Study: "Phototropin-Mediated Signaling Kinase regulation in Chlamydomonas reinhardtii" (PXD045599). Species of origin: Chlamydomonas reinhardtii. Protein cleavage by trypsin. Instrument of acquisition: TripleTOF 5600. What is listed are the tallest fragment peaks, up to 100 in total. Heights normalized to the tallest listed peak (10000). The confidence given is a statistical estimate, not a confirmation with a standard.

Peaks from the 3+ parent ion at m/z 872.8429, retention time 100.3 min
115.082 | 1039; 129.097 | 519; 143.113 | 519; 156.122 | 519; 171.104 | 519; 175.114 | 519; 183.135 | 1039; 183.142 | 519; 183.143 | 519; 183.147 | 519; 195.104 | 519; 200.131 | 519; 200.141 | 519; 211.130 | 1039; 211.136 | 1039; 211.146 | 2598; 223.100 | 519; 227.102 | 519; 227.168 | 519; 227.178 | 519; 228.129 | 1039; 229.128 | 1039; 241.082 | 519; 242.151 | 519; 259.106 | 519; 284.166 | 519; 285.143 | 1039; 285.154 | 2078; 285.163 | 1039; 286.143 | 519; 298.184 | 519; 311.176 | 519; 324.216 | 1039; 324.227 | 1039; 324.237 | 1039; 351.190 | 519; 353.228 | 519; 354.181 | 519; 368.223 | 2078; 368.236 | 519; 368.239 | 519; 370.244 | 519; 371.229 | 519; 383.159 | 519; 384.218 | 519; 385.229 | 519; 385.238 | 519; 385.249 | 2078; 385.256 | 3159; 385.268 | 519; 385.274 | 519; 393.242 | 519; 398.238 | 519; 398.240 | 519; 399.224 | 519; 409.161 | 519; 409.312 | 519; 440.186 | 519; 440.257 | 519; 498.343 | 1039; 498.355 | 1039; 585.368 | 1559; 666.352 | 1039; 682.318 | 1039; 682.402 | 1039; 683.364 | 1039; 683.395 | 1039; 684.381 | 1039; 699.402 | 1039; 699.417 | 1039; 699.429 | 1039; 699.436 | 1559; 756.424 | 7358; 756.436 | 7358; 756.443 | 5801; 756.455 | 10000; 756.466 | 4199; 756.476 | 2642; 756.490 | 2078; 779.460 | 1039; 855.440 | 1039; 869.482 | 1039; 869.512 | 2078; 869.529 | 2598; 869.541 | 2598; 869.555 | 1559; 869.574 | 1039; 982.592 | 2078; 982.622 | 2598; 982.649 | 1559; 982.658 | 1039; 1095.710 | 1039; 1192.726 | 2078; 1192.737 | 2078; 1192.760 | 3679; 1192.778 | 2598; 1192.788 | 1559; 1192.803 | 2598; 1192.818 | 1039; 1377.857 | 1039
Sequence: GLNIGDIIQSDLNAPILIGNSLPLR (0.99)
Formula: C116H198N32O36
Monoisotopic mass: 2615.4647 Da
Bond coverage: 12 of 24
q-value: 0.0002
Measured neutral mass: 2615.507 Da
Fragment assignments:
y3	385.26
y4	498.34
y5	585.37
y6	699.42
y7	756.44
y8	869.53
y9	982.59
y10	1095.71
y11	1192.74
b3	285.15
b4	398.24
b7	683.36
y3-NH3	368.22
y6-NH3	682.40
b7-NH3	666.35
a4	370.24
internal GNS	259.11
internal PIL	324.23
internal IGDI	399.22